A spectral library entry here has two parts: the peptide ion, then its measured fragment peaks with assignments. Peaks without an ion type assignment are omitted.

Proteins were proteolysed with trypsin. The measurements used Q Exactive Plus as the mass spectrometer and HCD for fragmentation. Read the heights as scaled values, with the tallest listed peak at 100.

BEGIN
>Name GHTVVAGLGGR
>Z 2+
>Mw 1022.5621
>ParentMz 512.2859
Mass | height | annotation
---: | ---: | ---:
157.108 | 6 | y1-H2O
158.092 | 20 | y1-NH3
167.093 | 26 | a2
175.119 | 67 | y1
195.087 | 100 | b2
228.132 | 5 | int(VAG)
232.140 | 5 | y2
272.135 | 8 | y3-NH3
278.124 | 19 | b3-H2O
289.161 | 5 | y3
296.135 | 19 | b3
377.193 | 5 | b4-H2O
459.268 | 12 | y5
530.305 | 15 | y6
629.373 | 23 | y7
728.441 | 21 | y8
811.480 | 8 | y9-H2O
829.489 | 23 | y9
END
Est. probability: 0.99

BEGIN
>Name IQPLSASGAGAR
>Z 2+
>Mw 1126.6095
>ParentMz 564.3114
Mass | height | annotation
---: | ---: | ---:
158.092 | 17 | y1-NH3
175.119 | 64 | y1
225.123 | 29 | b2-NH3
242.149 | 36 | b2
280.165 | 6 | int(PLS-H2O)
298.176 | 8 | int(PLS)
431.237 | 8 | y5
518.267 | 13 | y6
589.305 | 11 | y7
676.336 | 49 | y8
789.417 | 12 | y9
868.456 | 5 | y10-H2O
886.472 | 100 | y10
END
Est. probability: 0.99

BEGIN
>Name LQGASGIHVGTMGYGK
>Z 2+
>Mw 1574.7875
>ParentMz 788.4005
Mass | height | annotation
---: | ---: | ---:
129.066 | 8 | int(GA)
129.102 | 100 | y1-H2O
130.086 | 40 | y1-NH3
136.076 | 31 | immonium Y
147.113 | 33 | y1
158.092 | 8 | int(QG-CO)
186.086 | 7 | int(QG)
186.123 | 28 | y2-H2O
204.133 | 50 | y2
225.123 | 21 | b2-NH3
237.135 | 10 | int(HV)
242.150 | 30 | b2
282.144 | 9 | b3-NH3
299.171 | 26 | b3
367.198 | 9 | y3
424.220 | 14 | y4
555.260 | 11 | y5
656.314 | 10 | y6
713.331 | 22 | y7
812.394 | 15 | y8
949.454 | 14 | y9
END
Est. probability: 0.98